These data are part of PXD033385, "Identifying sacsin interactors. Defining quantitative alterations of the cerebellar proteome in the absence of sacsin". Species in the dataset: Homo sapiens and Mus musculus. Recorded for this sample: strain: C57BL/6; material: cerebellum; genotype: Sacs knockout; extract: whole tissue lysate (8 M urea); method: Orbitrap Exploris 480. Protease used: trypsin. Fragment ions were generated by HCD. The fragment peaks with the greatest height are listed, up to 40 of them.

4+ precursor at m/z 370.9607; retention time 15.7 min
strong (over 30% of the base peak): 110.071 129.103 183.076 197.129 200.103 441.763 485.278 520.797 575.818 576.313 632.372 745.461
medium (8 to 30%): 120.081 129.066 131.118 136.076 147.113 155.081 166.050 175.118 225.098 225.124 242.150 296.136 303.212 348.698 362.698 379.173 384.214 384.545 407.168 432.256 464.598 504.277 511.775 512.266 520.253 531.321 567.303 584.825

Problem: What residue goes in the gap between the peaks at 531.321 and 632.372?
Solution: Peak-to-peak difference 101.051; matches threonine (T), residue mass 101.048.

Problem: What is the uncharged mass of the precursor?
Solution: 1479.814 Da, where the mass equals 4 times (m/z − 1.00728).

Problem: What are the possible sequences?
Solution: AQIQASHITVERK, 0.99

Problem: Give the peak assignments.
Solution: {"y10-NH3++": 576.313, "y5": 632.372, "b2": 200.103, "imm H": 110.071, "y6": 745.461, "y9++": 520.797, "b2-NH3": 183.076, "y10-H2O++": 575.818, "y7++": 441.763, "y1-H2O": 129.103, "y8++": 485.278, "y4": 531.321, "y10++": 584.825, "y3": 432.256, "ASH internal": 296.136, "SH internal": 225.098, "y2": 303.212, "y1": 147.113, "QI internal": 242.150}

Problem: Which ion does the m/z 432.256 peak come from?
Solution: The ion y3 accounts for m/z 432.256: the last 3 residues (ERK), charge 1+.